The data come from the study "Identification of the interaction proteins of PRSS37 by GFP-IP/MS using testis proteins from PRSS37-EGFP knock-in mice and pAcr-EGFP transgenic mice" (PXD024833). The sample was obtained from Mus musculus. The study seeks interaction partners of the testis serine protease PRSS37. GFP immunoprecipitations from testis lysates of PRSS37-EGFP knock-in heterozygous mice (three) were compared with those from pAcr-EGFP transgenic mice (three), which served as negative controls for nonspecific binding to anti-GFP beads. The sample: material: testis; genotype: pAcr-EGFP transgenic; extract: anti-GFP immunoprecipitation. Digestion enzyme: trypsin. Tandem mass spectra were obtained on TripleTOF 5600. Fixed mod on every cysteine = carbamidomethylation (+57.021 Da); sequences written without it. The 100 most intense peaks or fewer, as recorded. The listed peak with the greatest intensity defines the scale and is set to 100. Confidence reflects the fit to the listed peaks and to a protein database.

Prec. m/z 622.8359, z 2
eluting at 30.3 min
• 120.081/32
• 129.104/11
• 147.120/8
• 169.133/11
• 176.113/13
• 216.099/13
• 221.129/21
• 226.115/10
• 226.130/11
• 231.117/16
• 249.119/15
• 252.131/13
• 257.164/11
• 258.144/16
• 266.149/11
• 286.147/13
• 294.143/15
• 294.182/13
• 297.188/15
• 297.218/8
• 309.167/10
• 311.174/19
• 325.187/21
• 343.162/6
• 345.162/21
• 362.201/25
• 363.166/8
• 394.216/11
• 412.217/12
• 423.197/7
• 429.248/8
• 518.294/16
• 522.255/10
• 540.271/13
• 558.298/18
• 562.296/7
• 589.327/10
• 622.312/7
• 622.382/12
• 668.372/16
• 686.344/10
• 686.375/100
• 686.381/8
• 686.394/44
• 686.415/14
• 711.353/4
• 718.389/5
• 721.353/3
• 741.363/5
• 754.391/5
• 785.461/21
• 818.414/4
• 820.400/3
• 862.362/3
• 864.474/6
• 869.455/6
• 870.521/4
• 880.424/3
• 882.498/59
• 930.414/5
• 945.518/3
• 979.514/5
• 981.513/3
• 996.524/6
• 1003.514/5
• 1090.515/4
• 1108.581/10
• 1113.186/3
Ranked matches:
1. FTNPVPAGVSQK - almost certain
Molecular formula: C56H89N15O17
Theoretical neutral mass: 1243.6561 Da
Precursor mass error: +0.9 ppm
Bond coverage: 7 of 11
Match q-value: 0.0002
Protein match: Insulin-like peptide INSL6 (Insl6, Q9QY05)
Location: 87-98
Species: Mus musculus
Observed mass: 1243.657 Da
Order taken from the database: F1-T2, G8-V9, S10-K12
Interpreted peaks: 882.498 (y9); 120.081 (F immonium); 362.201 (y3); 325.187 (int VPAG); 221.129 (a2); 345.162 (b3-18); 785.461 (y8); 668.372 (y7-18); 231.117 (b2-18); 258.144 (y2-17); 518.294 (y5); 249.119 (b2); 294.182 (int PVP); 412.217 (int TNPV); 589.327 (y6); 226.115 (int PAG); 363.166 (b3); 686.381 (y7); 864.474 (y9-18); 996.524 (y10); 979.514 (y10-17)